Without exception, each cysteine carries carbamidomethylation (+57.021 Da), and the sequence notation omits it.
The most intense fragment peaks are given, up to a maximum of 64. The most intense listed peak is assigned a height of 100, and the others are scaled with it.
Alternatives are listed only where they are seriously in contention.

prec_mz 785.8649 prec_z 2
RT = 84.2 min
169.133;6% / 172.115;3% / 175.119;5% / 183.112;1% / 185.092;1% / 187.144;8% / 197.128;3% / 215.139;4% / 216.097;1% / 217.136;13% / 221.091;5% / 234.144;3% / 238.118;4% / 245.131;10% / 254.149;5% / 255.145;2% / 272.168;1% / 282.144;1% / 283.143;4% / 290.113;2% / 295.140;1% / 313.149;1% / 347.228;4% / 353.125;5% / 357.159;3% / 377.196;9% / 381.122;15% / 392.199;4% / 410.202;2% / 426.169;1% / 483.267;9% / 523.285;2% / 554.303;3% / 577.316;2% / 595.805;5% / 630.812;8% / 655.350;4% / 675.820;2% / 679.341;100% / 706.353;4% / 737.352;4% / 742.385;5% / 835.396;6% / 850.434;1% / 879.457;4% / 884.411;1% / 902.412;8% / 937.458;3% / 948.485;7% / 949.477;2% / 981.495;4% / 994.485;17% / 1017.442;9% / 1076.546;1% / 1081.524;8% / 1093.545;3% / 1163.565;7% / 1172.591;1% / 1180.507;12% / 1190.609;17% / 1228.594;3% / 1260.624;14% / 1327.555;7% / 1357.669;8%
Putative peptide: YGCPVGSLCTELSK (99%)
Formula: C66H107N17O23S2 | Monoisotopic mass: 1569.7167 Da | Error: -0.9 ppm | Explained intensity: 23% | Backbone bonds with an ion: 10 of 13 | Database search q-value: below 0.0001 | Organism: Ruegeria pomeroyi | Observed mass: 1569.715 Da | Residues whose order the peaks leave open: Y1-G2, T10-E11, S13-K14
Peak identities: 1190.609 [y11], 994.485 [y9], 381.122 [b3], 353.125 [a3], 595.805 [y11^2+], 254.149 [int PVG], 221.091 [b2], 737.352 [y6], 347.228 [y3], 357.159 [int CPV], 234.144 [y2], 1093.545 [y10], 937.458 [y8], 675.820 [y12^2+], 577.316 [y5], 1172.591 [y11-H2O], 850.434 [y7]
Probable co-eluting peptide: TLPPSQIETIDMAR, charge 2, m/z 786.41; its peaks: 175.119 [y1], 215.139 [b2], 377.196 [y3], 706.353 [y6], 835.396 [y7], 948.485 [y8], 1163.565 [y10], 1260.624 [y11], 1357.669 [y12]

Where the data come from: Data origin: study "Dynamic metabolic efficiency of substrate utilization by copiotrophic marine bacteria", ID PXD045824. Species listed for the study: Alteromonas macleodii and Ruegeria pomeroyi DSS-3. Sample conditions: strain: DSS-3; material: cells; medium: acetate. Enzyme: trypsin. MS instrument: Orbitrap Fusion.